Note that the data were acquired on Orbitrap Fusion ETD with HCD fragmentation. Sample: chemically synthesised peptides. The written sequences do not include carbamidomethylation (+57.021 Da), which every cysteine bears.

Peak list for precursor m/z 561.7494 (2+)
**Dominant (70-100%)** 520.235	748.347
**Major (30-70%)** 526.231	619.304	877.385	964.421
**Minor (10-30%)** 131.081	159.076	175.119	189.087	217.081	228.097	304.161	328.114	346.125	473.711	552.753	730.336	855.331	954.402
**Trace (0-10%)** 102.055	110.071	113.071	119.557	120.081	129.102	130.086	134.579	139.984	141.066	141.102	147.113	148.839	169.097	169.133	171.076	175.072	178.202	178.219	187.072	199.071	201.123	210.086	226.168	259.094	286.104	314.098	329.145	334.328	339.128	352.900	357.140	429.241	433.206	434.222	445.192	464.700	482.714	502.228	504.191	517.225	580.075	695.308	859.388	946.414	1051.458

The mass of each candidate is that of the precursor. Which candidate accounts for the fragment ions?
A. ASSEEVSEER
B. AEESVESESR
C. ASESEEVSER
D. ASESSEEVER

Candidate A: ASSEEVSEER.

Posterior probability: 99%
Fragment assignments: 175.119 y1; 304.161 y2; 433.206 y3; 520.235 y4; 619.304 y5; 748.347 y6; 877.385 y7; 964.421 y8; 482.714 y8²⁺; 1051.458 y9; 526.231 y9²⁺; 159.076 b2; 504.191 b5; 502.228 y4-H2O; 730.336 y6-H2O; 946.414 y8-H2O; 473.711 y8-H2O²⁺; 517.225 y9-H2O²⁺; 141.066 b2-H2O; 228.097 b3-H2O; 357.140 b4-H2O; 131.081 a2; 175.072 int. SS; 189.087 int. SE-CO; 199.071 int. SE-H2O; 217.081 int. SE; 259.094 int. EE; 328.114 int. SEE-H2O; 346.125 int. SEE; 445.192 int. SEEV; 102.055 immonium E